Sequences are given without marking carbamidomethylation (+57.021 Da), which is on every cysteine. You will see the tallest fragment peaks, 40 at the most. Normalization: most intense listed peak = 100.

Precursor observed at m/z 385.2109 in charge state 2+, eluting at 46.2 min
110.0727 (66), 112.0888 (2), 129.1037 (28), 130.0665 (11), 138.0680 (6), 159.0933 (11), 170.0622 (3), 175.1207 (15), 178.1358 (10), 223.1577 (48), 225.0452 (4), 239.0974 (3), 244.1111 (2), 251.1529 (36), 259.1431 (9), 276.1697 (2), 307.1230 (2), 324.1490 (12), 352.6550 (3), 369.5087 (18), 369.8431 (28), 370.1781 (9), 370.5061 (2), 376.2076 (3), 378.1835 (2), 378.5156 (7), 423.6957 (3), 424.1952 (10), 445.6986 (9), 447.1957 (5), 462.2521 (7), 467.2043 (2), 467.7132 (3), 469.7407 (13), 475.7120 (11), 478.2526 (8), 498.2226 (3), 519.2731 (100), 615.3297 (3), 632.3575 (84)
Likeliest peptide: HLGWTR, probability 99%
Elemental formula: C35H52N12O8
Monoisotopic mass: 768.4031 Da
Precursor mass error: +5.4 ppm
Share of listed intensity explained: 64%
Bond coverage: 5 of 5
Protein match: Interferon-induced helicase C domain-containing protein 1 (IFIH1, Q9BYX4)
Protein positions: 72-77
Measured neutral mass: 768.407 Da
Order not fixed by the main ion series: none
Matched peaks:
110.0727 66 Imm-H
112.0888 2 Imm-R-NH3
129.1037 28 none
130.0665 11 none
138.0680 6 none
159.0933 11 Imm-W
170.0622 3 none
175.1207 15 y1
178.1358 10 none
223.1577 48 a2
225.0452 4 none
239.0974 3 none
244.1111 2 internal GW
251.1529 36 b2
259.1431 9 y2-NH3
276.1697 2 y2
307.1230 2 none
324.1490 12 none
352.6550 3 none
369.5087 18 none
369.8431 28 none
370.1781 9 none
370.5061 2 none
376.2076 3 p-H2O++
378.1835 2 none
378.5156 7 none
423.6957 3 none
424.1952 10 none
445.6986 9 none
447.1957 5 none
462.2521 7 y3
467.2043 2 none
467.7132 3 none
469.7407 13 none
475.7120 11 none
478.2526 8 none
498.2226 3 none
519.2731 100 y4
615.3297 3 y5-NH3
632.3575 84 y5

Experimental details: In terms of species, the sample is from Homo sapiens. These are HCD spectra.